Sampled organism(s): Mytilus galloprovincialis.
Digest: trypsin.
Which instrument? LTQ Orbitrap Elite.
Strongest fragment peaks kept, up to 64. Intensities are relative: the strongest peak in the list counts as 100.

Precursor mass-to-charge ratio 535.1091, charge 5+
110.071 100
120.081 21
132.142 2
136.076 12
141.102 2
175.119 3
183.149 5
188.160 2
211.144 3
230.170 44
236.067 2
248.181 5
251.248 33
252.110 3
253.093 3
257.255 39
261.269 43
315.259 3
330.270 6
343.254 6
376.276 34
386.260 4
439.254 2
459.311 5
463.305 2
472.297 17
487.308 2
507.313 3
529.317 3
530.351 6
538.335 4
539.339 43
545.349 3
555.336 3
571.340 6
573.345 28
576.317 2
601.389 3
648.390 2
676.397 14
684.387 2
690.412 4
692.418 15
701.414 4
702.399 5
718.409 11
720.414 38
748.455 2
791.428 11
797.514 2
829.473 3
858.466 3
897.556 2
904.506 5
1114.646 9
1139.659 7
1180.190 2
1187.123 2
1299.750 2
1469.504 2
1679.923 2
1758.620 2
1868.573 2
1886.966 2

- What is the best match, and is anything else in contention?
  1) [+229.1629]-LETFHNQTK[+229.1629]PLIDHYK[+229.1629]: confident

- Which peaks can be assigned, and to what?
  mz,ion
376.276,y1
539.339,y2
676.397,y3
791.428,y4
904.506,y5
1114.646,y7
343.254,b1
472.297,b2
573.345,b3
720.414,b4
555.336,b3-H2O
702.399,b4-H2O
315.259,a1
545.349,a3
692.418,a4
183.149,internal-PL-CO
211.144,internal-PL
252.110,internal-HN
253.093,internal-DH
439.254,internal-PLID
459.311,internal-TK[+229.1629]
576.317,internal-PLIDH
701.414,internal-NQTK[+229.1629]
110.071,imm H
120.081,imm F
136.076,imm Y
230.170,intact tag

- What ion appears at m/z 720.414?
  The peak at m/z 720.414 is the ion b4, which here means the first 4 residues (LETF), charge 1+.

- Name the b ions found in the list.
  b1, b2, b3 and b4.

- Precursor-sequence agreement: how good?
  That is an error of -0.4 ppm, since the calculated m/z is 535.1093.

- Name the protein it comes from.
  adenylate kinase (MGAL_10B065799, A0A8B6BEU5), residues 1037 to 1052.